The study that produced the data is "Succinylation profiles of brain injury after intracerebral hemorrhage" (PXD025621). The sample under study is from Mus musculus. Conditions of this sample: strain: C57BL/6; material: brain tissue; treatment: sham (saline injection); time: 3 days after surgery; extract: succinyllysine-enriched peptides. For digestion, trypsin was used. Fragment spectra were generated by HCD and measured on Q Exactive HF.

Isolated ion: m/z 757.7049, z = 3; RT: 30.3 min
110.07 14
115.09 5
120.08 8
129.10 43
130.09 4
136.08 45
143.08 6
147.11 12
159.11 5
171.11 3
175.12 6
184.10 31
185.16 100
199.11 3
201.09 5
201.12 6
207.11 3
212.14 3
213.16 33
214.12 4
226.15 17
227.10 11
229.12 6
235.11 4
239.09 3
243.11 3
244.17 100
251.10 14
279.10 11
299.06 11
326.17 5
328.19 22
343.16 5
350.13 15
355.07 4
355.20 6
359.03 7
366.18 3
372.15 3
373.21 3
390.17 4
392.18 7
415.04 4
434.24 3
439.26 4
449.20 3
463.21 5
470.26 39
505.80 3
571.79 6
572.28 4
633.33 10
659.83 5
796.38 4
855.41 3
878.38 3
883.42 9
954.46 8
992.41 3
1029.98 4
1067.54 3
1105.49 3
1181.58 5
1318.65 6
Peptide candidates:
1. VLDYAYK(succ)HNLASYYPEPK (high, 99%)
Mods: succinylation on K7
Error: +1.5 ppm
Explained intensity: 78%
Protein's organism: Mus musculus
Fragment assignments:
110.07	H immonium
129.10	y1-H2O
130.09	y1-NH3
136.08	Y immonium
147.11	y1
185.16	a2
199.11	internal-PE-CO
201.12	internal-LD-CO
207.11	internal-YA-CO
213.16	b2
226.15	y2-H2O
227.10	internal-PE
229.12	internal-LD
235.11	internal-YA
244.17	y2
251.10	internal-SY
279.10	internal-DY
328.19	b3
350.13	internal-DYA
355.20	y3-H2O
366.18	internal-K(succ)H
373.21	y3
390.17	internal-YPE
392.18	internal-YK(succ)
470.26	y4
633.33	y5
659.83	y11^2
855.41	y13^2
883.42	y7
954.46	y8
1029.98	y16^2
1067.54	y9
1181.58	y10
1318.65	y11